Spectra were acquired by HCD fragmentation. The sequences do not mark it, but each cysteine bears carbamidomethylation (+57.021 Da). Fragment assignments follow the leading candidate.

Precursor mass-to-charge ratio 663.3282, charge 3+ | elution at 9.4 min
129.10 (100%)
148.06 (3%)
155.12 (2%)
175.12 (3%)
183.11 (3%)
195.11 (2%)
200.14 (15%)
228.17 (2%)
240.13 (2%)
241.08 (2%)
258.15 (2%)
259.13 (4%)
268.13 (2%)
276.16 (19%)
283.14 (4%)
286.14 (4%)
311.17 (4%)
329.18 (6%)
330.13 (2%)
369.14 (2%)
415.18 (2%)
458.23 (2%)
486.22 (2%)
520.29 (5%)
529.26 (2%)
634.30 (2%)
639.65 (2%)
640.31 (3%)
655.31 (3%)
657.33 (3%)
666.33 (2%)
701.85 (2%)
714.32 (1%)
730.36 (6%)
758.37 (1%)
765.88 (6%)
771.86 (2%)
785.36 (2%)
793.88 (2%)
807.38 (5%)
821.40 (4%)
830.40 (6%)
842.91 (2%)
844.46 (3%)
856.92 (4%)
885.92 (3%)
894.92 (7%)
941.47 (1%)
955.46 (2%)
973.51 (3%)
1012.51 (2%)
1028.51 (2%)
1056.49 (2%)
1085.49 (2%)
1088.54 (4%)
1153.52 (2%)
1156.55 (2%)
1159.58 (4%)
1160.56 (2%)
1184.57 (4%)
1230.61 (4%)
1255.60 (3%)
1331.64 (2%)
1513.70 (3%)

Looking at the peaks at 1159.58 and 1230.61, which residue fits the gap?
The residue mass of alanine (A) is 71.04, which matches the gap of 71.03.

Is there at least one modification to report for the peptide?
No modifications to list.

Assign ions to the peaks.
148.06 is y1, 276.16 is y2, 844.46 is y8, 973.51 is y9, 1088.54 is y10, 1159.58 is y11, 1230.61 is y12, 1331.64 is y13, 666.33 is y13^2+, 701.85 is y14^2+, 730.36 is y15^2+, 765.88 is y16^2+, 830.40 is y17^2+, 894.92 is y18^2+, 639.65 is y19^3+, 200.14 is b2, 329.18 is b3, 458.23 is b4, 529.26 is b5, 657.33 is b7, 758.37 is b8, 771.86 is b16^2+, 807.38 is b17^2+, 856.92 is b18^2+, 258.15 is y2-H2O, 259.13 is y2-NH3, 821.40 is y17-H2O^2+, 885.92 is y18-H2O^2+, 183.11 is b2-NH3, 311.17 is b3-H2O, 228.17 is internal VK, 330.13 is internal EEA

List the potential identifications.
AKEEAGATAADEGRGQAVKE
ID confidence: 99%
Other contenders: nothing close